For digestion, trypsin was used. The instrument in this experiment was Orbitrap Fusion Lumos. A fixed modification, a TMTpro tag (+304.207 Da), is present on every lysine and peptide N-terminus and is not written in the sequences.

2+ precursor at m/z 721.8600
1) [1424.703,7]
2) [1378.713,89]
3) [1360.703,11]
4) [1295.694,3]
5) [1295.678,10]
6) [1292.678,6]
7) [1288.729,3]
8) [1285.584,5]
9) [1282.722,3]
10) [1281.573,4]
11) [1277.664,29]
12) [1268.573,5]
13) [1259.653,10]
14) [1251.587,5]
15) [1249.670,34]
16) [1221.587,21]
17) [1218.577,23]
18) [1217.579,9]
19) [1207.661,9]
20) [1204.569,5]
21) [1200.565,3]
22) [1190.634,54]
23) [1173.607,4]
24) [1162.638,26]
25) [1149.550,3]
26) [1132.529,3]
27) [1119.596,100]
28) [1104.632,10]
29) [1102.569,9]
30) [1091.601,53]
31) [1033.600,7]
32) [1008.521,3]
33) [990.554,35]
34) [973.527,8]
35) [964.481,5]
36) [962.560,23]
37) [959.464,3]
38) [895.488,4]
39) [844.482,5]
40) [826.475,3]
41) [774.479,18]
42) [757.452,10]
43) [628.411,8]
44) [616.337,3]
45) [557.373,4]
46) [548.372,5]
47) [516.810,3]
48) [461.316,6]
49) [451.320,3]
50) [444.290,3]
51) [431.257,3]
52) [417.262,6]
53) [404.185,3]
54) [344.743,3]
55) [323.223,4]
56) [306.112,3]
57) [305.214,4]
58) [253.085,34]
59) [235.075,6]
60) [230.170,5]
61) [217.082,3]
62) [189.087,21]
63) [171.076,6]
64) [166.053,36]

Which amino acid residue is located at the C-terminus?
M (methionine).

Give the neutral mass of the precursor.
Applying (m/z − 1.00728) × 2 yields 1441.705 Da.

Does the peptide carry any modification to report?
Yes, the peptide is modified: oxidation on M10.

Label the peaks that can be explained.
m/z 166.053: y1
m/z 189.087: y2-CH4SO
m/z 217.082: int. ES
m/z 235.075: y2-H2O
m/z 253.085: y2
m/z 305.214: intact tag
m/z 306.112: y3-H2O
m/z 431.257: b5²⁺
m/z 461.316: b1
m/z 557.373: b2-NH3
m/z 628.411: b3-NH3
m/z 757.452: b4-NH3
m/z 774.479: b4
m/z 844.482: b5-NH3
m/z 962.560: a6
m/z 973.527: b6-NH3
m/z 990.554: b6
m/z 1091.601: a7
m/z 1102.569: b7-NH3
m/z 1119.596: b7
m/z 1162.638: a8
m/z 1173.607: b8-NH3
m/z 1190.634: b8
m/z 1249.670: a9
m/z 1259.653: b9-H2O
m/z 1277.664: b9

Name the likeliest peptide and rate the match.
* RLAESEEASM(+15.99) (0.99)

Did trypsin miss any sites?
Count: 1. Location: after R1.

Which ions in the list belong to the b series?
b1, b4, b5, b6, b7, b8 and b9.